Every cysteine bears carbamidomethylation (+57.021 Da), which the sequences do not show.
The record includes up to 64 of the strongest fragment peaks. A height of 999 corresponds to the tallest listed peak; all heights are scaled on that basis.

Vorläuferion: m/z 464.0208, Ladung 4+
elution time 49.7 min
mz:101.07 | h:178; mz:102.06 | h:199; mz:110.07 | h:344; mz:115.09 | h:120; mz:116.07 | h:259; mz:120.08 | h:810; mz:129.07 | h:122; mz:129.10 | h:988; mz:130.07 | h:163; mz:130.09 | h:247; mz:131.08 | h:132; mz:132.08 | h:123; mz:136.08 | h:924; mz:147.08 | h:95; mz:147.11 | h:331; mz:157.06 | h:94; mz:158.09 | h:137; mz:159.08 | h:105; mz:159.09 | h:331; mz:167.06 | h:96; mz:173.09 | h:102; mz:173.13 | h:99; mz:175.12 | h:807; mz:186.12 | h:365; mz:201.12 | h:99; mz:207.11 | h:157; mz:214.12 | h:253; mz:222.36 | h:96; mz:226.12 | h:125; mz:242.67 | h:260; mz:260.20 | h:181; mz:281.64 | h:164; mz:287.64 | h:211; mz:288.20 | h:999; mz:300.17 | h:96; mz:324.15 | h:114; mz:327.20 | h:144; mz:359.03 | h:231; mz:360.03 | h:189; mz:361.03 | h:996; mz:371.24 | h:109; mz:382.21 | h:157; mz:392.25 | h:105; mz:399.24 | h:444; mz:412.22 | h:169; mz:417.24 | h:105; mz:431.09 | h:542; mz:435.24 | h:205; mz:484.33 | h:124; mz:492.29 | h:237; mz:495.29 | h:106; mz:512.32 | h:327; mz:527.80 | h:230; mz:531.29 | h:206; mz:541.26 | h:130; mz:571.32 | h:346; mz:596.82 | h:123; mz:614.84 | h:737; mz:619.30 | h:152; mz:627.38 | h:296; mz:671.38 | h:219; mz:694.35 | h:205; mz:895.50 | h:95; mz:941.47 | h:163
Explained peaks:
175.12 y1 +R
288.20 y2 +I
417.24 y3 +E
627.38 y5 +PL
392.25 y6++ +R
492.29 y8++ +AE
527.80 y9++ +A
571.32 y10++ +S
614.84 y11++ +S
671.38 y12++ +I
186.12 b2 +GK
300.17 b3 +N
399.24 b4 +V
512.32 b5 +I
158.09 y1-NH3
895.50 y7-NH3
382.21 b4-NH3
495.29 b5-NH3
371.24 a4
484.33 a5
327.20 internal NVI
102.06 immonium E
Proposed peptide: GKNVIISSAAERPLEIR (99%)
PTMs: none | Monoisotopic mass: 1852.0530 Da | Precursor error: +0.6 ppm | Protein match: Ribonuclease P protein subunit p30 (RPP30, P78346) | Residues: 182-198 | Protein's organism: Homo sapiens | Precursor neutral mass: 1852.054 Da

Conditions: Organism(s): Homo sapiens. Sample details: material: colon tissue; method: LC-MS/MS, Q Exactive HF. The protease here was trypsin. The spectra were recorded with HCD fragmentation.